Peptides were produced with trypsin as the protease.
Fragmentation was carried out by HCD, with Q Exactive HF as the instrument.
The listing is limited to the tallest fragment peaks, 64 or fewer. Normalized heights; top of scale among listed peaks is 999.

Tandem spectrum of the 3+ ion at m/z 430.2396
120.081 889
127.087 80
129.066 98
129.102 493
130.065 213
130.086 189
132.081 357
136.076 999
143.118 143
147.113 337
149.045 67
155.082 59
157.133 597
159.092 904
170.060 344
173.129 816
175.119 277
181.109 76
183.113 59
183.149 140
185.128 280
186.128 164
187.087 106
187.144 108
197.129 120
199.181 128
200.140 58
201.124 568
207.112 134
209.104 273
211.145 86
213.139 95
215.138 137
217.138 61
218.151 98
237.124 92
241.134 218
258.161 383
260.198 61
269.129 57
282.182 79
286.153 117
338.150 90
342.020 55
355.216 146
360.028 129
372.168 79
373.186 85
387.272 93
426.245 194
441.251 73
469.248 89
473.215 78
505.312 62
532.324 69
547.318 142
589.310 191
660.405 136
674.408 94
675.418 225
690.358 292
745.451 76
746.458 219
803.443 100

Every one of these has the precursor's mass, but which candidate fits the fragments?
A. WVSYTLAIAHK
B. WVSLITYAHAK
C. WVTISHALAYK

Answer: B

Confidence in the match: high, 99%
Labelled peaks:
- Y immonium, 136.076
- W immonium, 159.092
- y2-NH3, 201.124
- y1-H2O, 129.102
- a2, 258.161
- y1, 147.113
- y6, 690.358
- y4, 426.245
- y5, 589.310
- y1-NH3, 130.086
- b2, 286.153
- y7, 803.443
- y2, 218.151
- b3, 373.186
- YAH internal, 372.168
- TYAH internal, 473.215
- y2-H2O, 200.140